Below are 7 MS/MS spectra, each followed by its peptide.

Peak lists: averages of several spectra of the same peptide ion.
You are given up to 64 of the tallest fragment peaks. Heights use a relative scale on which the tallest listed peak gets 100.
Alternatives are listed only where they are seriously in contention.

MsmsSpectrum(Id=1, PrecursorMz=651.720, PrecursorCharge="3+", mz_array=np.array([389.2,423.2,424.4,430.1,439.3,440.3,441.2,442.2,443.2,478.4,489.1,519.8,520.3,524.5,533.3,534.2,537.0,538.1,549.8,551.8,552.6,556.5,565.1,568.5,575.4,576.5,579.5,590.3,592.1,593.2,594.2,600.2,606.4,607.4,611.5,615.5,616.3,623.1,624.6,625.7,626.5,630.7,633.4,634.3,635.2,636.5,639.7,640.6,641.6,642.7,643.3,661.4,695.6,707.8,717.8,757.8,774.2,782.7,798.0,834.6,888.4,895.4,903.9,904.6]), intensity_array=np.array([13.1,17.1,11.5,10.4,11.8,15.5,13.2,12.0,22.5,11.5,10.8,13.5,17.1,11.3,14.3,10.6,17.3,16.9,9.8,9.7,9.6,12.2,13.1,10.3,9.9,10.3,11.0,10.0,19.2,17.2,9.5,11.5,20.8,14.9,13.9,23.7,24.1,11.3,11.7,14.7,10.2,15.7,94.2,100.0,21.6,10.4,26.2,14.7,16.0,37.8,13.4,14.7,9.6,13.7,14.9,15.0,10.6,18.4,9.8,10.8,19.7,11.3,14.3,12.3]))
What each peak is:
y(3)	389.2
y(4)	520.3
y(5)	633.4
y(8)	888.4
b(4)	440.3
b(10)(2+)	533.3
Ranking:
- QLVVLAVENVALALMEIK: 0.90
Modified residues: none; Stretches of unproven order: Q1-V4, L5-V10, A11-A13, E16-K18

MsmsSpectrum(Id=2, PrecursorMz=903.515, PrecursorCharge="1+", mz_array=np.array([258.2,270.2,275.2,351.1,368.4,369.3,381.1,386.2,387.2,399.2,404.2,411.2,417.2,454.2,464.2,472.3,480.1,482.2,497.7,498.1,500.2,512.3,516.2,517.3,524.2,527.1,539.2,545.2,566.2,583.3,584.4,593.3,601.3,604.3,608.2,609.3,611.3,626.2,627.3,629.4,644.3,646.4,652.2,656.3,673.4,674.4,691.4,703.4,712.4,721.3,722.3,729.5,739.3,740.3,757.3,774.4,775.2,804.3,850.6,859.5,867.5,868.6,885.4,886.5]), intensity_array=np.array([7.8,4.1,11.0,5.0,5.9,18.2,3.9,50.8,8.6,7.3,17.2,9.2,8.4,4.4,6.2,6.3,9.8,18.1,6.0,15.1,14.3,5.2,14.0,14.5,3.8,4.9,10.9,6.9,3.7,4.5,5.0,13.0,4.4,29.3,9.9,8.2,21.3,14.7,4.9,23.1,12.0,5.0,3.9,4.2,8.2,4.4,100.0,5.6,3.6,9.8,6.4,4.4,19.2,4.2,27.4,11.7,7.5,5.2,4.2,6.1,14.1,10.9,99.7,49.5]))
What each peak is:
y(2)	275.2
y(3)	404.2
y(4)	517.3
y(5)	604.3
y(6)	691.4
b(6)	629.4
y(3)-H2O	386.2
y(6)-H2O	673.4
b(4)-H2O	369.3
b(5)-H2O	482.2
b(6)-H2O	611.3
b(7)-H2O	739.3
parent-H2O	885.4
y(6)-H2O M+1	674.4
b(7)-H2O M+1	740.3
Ranking:
- VISSIEQK: 0.99
Modified residues: none; Stretches of unproven order: V1-I2, Q7-K8

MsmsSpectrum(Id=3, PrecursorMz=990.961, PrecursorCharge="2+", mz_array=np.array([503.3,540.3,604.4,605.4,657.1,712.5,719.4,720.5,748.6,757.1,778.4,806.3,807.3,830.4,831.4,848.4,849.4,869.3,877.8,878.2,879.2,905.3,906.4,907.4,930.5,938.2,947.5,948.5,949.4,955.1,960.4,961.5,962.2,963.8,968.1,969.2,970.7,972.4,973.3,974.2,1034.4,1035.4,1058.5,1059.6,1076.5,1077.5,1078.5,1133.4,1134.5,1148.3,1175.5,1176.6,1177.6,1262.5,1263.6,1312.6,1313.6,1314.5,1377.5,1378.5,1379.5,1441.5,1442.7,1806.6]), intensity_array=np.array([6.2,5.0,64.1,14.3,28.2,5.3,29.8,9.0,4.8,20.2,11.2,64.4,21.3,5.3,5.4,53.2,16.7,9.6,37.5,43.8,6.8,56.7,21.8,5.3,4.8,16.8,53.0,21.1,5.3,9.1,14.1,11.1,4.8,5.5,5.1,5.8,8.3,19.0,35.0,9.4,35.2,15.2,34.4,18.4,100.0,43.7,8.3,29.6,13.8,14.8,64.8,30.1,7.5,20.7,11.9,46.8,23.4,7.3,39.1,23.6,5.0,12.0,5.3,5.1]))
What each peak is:
y(4)	503.3
y(5)	604.4
y(6)	719.4
y(7)	848.4
y(8)	947.5
y(9)	1076.5
y(10)	1175.5
y(11)	1312.6
y(11)(2+)	657.1
y(13)(2+)	757.1
y(15)(2+)	878.2
b(5)	540.3
b(7)	806.3
b(8)	905.3
b(9)	1034.4
b(10)	1133.4
b(11)	1262.5
b(12)	1377.5
y(7)-H2O	830.4
y(7)-NH3	831.4
y(8)-NH3	930.5
y(12)-H2O(2+)	712.5
a(7)	778.4
y(5) M+1	605.4
y(6) M+1	720.5
b(7) M+1	807.3
y(7) M+1	849.4
b(8) M+1	906.4
y(8) M+1	948.5
b(9) M+1	1035.4
y(9) M+1	1077.5
b(10) M+1	1134.5
y(10) M+1	1176.6
b(11) M+1	1263.6
y(11) M+1	1313.6
b(12) M+1	1378.5
Ranking:
- Q(-17.03)DLEAEHVEVEDTTLNR: 0.99
Modified residues: cyclisation to pyroglutamate on Q1; Stretches of unproven order: Q1-D2, L3-E4, T14-R17

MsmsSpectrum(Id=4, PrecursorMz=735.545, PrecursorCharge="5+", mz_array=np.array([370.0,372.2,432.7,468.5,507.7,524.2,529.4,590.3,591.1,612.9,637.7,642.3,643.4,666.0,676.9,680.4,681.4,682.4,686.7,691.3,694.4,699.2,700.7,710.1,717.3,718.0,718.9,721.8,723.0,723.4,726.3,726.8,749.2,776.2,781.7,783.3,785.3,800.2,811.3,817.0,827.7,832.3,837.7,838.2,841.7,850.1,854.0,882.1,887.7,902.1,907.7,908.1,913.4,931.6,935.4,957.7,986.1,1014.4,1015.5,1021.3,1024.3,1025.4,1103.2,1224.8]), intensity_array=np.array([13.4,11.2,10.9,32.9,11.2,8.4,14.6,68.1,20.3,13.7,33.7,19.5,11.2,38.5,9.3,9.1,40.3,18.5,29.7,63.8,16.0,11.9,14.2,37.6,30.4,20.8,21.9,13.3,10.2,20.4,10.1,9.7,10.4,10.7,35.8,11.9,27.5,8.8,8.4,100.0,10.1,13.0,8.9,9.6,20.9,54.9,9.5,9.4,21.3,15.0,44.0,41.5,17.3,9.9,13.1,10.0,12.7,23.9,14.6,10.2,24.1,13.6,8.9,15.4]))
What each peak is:
y(7)	785.3
y(8)	913.4
y(9)	1014.4
b(6)(2+)	432.7
b(7)	935.4
b(7)(2+)	468.5
b(10)(2+)	637.7
b(11)(2+)	694.4
b(12)(2+)	776.2
b(15)(2+)	957.7
b(16)(3+)	681.4
b(17)(2+)	1103.2
b(19)(2+)	1224.8
b(20)(3+)	850.1
b(19)(3+) or y(14)(2+)	817.0
y(9) M+1	1015.5
Ranking:
- RHPYFYAPELLYYAEKYNEVLTQCCTESDK: 0.99
Modified residues: none; Stretches of unproven order: R1-Y6, P8-L10, Y13-E15, N18-E19, C24-K30

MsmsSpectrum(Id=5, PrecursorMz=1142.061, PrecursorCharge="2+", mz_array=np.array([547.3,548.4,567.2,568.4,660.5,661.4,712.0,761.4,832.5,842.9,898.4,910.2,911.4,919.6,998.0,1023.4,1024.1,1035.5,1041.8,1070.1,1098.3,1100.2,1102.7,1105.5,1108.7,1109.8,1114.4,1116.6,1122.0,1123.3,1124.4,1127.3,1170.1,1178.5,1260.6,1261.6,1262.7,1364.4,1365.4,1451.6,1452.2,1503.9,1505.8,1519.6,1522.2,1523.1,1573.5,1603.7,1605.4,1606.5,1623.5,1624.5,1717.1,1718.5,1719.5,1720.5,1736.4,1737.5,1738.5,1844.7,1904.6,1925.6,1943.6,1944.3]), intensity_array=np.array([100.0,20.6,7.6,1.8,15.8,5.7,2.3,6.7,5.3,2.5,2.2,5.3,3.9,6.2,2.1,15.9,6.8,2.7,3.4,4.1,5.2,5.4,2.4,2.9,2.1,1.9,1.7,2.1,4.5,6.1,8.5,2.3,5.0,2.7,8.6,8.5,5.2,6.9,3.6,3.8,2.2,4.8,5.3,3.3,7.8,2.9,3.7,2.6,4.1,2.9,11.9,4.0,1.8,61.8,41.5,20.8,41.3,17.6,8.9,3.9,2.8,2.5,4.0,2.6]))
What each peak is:
y(5)	547.3
y(6)	660.5
y(7)	761.4
y(8)	832.5
y(9)	919.6
y(12)	1260.6
y(15)	1603.7
b(5)	567.2
b(8)	910.2
b(9)	1023.4
b(12)	1364.4
b(13)	1451.6
b(15)	1623.5
y(5) M+1	548.4
y(6) M+1	661.4
y(12) M+1	1261.6
b(12) M+1	1365.4
b(15) M+1	1624.5
Ranking:
- Q(-17.03)LENVLDDLDPESATLPAGFR: 0.99
Modified residues: cyclisation to pyroglutamate on Q1; Stretches of unproven order: Q1-V5, D10-E12, P17-R21

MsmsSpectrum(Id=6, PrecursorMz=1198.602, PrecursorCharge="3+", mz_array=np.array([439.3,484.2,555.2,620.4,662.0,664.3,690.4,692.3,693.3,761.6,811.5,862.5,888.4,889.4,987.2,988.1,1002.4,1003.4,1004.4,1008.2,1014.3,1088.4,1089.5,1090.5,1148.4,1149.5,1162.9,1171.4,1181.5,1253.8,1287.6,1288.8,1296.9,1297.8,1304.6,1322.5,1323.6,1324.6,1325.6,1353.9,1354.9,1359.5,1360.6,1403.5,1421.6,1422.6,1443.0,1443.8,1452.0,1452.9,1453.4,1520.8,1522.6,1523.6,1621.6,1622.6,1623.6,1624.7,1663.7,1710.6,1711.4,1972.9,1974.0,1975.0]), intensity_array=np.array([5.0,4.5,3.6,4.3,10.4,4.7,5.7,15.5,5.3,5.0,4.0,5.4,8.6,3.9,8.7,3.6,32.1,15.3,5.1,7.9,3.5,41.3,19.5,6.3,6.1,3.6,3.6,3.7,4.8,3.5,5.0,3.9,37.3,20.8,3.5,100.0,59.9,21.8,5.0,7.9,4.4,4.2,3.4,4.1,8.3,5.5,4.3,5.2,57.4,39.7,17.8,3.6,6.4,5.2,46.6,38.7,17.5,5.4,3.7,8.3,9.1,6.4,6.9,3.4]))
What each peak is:
y(6)	690.4
y(10)	1088.4
y(12)	1322.5
y(12)(2+)	662.0
y(13)	1421.6
y(15)	1663.7
y(18)	1972.9
y(18)(2+)	987.2
y(23)(2+)	1296.9
y(24)(2+)	1353.9
y(26)(2+)	1452.0
b(4)	484.2
b(5)	555.2
b(6)	692.3
b(8)	888.4
b(9)	1002.4
b(12)	1359.5
b(13)	1522.6
b(14)	1621.6
b(14)(2+)	811.5
b(22)(2+)	1253.8
b(31)(2+)	1710.6
y(12)-H2O	1304.6
y(23)-H2O(2+)	1287.6
a(6)	664.3
b(6) M+1	693.3
b(8) M+1	889.4
b(9) M+1	1003.4
y(10) M+1	1089.5
y(12) M+1	1323.6
b(12) M+1	1360.6
y(13) M+1	1422.6
b(13) M+1	1523.6
b(14) M+1	1622.6
y(18) M+1	1974.0
Ranking:
- Q(-17.03)C(+57.02)IVAHPVNPPYYVPLVELVPHPETAPATMDR: 0.99
Modified residues: cyclisation to pyroglutamate on Q1 and carbamidomethylation on C2; Stretches of unproven order: Q1-V4, P7-V8, P10-Y12, P15-V17, E18-L19, P21-H22, P23-A26, P27-D31

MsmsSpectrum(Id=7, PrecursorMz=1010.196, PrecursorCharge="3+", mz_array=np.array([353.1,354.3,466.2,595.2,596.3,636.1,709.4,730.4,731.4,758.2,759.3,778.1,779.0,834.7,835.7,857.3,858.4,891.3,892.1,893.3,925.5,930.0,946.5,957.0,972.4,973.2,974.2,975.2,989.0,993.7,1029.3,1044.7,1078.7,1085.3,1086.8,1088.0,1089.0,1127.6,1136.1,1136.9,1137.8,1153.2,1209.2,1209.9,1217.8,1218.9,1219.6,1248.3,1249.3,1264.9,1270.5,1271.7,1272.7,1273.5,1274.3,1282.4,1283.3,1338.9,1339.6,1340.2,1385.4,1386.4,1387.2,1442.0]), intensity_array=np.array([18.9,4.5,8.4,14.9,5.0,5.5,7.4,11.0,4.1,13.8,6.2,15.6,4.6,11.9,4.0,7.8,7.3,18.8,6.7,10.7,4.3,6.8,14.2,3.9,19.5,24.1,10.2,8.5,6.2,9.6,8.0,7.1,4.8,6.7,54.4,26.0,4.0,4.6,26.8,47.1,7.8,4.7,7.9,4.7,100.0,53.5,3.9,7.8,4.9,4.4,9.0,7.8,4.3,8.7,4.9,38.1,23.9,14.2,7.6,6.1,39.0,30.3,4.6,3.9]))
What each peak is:
y(6)	730.4
y(11)	1270.5
y(12)(2+)	709.4
y(13)(2+)	778.1
y(14)(2+)	834.7
y(15)(2+)	891.3
y(18)(2+)	1086.8
y(19)(2+)	1136.1
y(20)(2+)	1217.8
y(21)(2+)	1282.4
y(22)(2+)	1338.9
b(3)	353.1
b(4)	466.2
b(5)	595.2
b(6)	758.2
b(7)	857.3
b(9)	1085.3
b(16)(2+)	993.7
b(23)(2+)	1385.4
b(24)(2+)	1442.0
b(8) or y(16)(2+)	972.4
y(17)(2+) or b(17)(2+)	1029.3
y(21)-H2O(2+) or y(21)-NH3(2+)	1273.5
b(3) M+1	354.3
b(5) M+1	596.3
y(6) M+1	731.4
b(6) M+1	759.3
y(11) M+1	1271.7
Ranking:
- Q(-17.03)LQLEYVDLYLIHFPMALKPEEDLK: 0.99
Modified residues: cyclisation to pyroglutamate on Q1; Stretches of unproven order: Q1-Q3, D8-L9, P15-M16, A17-K19, P20-D23

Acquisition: The sample derives from Rattus norvegicus. Peptide fragmentation: CID. The fragment scans are low resolution (about ±0.5 m/z).